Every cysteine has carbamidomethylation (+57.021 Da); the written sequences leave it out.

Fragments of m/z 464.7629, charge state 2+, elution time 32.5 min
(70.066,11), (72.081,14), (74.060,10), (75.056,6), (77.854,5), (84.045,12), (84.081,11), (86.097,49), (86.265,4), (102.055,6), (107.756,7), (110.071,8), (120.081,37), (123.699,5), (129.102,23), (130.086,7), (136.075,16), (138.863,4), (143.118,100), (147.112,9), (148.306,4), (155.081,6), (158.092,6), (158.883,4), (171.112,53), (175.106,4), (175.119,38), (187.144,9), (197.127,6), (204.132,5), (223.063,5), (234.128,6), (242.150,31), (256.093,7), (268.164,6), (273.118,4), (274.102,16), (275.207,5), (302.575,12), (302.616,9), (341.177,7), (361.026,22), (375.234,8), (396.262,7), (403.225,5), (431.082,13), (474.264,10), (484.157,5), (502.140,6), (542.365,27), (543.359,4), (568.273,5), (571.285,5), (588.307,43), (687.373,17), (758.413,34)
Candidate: GIAVNALDR
Probability: 99%
Modifications: none; Formula: C39H69N13O13; Error: -2.7 ppm; Share of listed intensity explained: 51%; Bond coverage: 6 of 8; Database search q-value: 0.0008; Observed mass: 927.511 Da
Fragment annotation:
* 175.12 = y1
* 403.23 = y3
* 474.26 = y4
* 588.31 = y5
* 687.37 = y6
* 758.41 = y7
* 171.11 = b2
* 242.15 = b3
* 158.09 = y1-17
* 273.12 = y2-17
* 571.29 = y5-17
* 143.12 = a2
* 72.08 = V immonium
* 86.10 = L/I immonium

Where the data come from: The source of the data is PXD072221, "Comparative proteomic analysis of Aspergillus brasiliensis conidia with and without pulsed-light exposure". organism=Aspergillus brasiliensis CBS 101740. The sample: strain: CBS 101740; material: conidia; treatment: untreated control; dose: 0 J/cm2. The digestion used trypsin. These spectra were measured on Q Exactive HF.